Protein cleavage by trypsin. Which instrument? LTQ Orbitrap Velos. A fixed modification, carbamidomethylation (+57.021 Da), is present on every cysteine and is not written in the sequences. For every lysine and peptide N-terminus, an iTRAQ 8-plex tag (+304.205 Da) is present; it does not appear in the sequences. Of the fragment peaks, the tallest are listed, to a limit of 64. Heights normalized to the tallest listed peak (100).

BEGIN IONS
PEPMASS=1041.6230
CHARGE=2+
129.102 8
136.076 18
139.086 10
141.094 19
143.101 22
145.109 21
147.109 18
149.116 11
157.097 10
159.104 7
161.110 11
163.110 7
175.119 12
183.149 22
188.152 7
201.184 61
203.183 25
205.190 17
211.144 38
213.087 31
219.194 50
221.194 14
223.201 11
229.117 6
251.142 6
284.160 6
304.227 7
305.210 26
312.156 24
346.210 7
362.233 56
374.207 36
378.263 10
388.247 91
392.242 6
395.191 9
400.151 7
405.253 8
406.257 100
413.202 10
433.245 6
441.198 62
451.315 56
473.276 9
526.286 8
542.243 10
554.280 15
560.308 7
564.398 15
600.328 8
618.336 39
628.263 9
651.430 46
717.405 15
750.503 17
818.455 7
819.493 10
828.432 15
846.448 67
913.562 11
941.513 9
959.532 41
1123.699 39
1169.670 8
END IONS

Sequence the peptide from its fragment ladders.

Converting the precursor at m/z 1041.6230 (2+) to neutral mass gives 2081.231 Da.

Reading the y ions from the C-terminus, with water plus a proton (19.018) as the start:
y1 451.315: +432.297 = K(+304.21)
y2 564.398: +113.083 = L/I
y3 651.430: +87.032 = S
y4 750.503: +99.073 = V
y5 913.562: +163.059 = Y
y7 1123.699: +210.137 = tentatively L/I + P, order unknown
From the final y ion to the full peptide (MH+): 958.54 = unidentified residues

From the N-terminus, the b series, with one proton (1.007) as its origin:
b1 406.257: +405.250 = T with the terminal +304.21
b3 618.336: +212.079 = tentatively D + P, order unknown
b4 717.405: +99.069 = V
b5 846.448: +129.043 = E
b6 959.532: +113.084 = L/I
b8 1169.670: +210.138 = tentatively L/I + P, order unknown

Reading, N- to C-terminus: T<gap 212.079>VEL<gap 210.138>YVSLK (unresolved stretches are given as masses). L = Leu or Ile.

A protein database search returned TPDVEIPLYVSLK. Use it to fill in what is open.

PD weighs 212.080, for the gap of 212.079.
PL weighs 210.137, for the gap of 210.138.
Peptide mass: 2081.223 Da (calculated).

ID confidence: firm, 99%
Matched peaks:
- 136.076: immonium Y
- 305.210: intact tag
- 312.156: int(PDV)
- 374.207: int(PLY)
- 378.263: a1
- 406.257: b1
- 441.198: int(PDVE)
- 451.315: y1
- 473.276: int(PLYV)
- 554.280: int(PDVEI)
- 560.308: int(PLYVS)
- 564.398: y2
- 600.328: b3-H2O
- 618.336: b3
- 651.430: y3
- 717.405: b4
- 750.503: y4
- 818.455: a5
- 828.432: b5-H2O
- 846.448: b5
- 913.562: y5
- 941.513: b6-H2O
- 959.532: b6
- 1123.699: y7
- 1169.670: b8